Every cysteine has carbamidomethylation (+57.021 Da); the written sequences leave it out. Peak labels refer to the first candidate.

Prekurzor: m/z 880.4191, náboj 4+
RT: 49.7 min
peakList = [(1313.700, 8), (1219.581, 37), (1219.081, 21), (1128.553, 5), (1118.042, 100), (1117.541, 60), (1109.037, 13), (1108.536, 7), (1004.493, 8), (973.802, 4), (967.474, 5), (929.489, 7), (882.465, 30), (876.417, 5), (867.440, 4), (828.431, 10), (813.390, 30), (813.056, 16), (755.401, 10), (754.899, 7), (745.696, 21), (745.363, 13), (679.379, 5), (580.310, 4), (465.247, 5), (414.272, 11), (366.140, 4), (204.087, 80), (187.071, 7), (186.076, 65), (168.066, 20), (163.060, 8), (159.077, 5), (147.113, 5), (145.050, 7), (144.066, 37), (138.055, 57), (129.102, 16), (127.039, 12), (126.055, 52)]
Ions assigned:
147.113  y(1)
929.489  y(8)
465.247  y(8)(2+)
754.899  y(14)(2+)
187.071  b(2)
129.102  y(1)-18
159.077  a(2)
755.401  y(14)(2+) isotope
Top candidate: GEEEGVGGVGANHAPPDDNHAPPAADKPPPEPQHK
Confidence: 0.60
Other possibilities: something else 0.40

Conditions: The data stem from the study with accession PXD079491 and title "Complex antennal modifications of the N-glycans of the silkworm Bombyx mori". The sample was taken from Bombyx mori. Conditions of this sample: extract: HILIC glycopeptide enrichment, trypsin in-solution digest. The peptides result from digestion with trypsin. Data were collected with HCD fragmentation on Q Exactive HF.